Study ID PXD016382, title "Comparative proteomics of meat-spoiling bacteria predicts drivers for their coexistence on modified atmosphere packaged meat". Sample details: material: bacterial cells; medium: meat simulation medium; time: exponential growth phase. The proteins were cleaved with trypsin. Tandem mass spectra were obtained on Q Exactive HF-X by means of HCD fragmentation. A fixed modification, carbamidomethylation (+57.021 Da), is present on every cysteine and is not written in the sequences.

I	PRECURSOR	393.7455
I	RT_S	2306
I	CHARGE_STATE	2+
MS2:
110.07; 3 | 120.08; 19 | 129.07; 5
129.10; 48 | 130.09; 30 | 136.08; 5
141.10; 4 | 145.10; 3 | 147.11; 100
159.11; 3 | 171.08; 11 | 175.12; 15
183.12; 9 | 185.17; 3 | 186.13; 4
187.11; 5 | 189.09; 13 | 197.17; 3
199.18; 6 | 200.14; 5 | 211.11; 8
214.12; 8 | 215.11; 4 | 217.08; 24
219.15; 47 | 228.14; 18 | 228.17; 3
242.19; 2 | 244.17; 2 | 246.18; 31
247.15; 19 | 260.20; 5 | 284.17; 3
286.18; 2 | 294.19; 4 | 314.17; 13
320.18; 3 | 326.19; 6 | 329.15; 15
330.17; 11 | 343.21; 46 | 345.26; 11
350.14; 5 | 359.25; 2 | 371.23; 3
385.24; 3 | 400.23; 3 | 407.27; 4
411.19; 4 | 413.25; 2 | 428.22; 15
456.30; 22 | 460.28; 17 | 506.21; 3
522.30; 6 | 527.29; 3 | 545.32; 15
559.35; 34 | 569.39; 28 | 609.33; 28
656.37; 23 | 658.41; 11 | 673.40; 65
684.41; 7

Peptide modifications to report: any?
No reportable modification.

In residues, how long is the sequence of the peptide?
7 amino acid residues.

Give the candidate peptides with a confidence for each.
INVDVVK, 99%

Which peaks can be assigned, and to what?
129.10 y1-H2O, 130.09 y1-NH3, 147.11 y1, 200.14 a2, 211.11 b2-NH3, 228.14 b2, 228.17 y2-H2O, 246.18 y2, 314.17 VDV internal, 329.15 NVD internal, 345.26 y3, 413.25 VDVV internal, 428.22 NVDV internal, 460.28 y4, 559.35 y5, 656.37 y6-NH3, 673.40 y6

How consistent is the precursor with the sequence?
A theoretical m/z of 393.7396 puts the error at +14.9 ppm.

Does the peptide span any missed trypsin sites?
None present.

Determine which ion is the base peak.
The annotation at m/z 147.11 is y1, which stands for the last residue (K), charge 1+.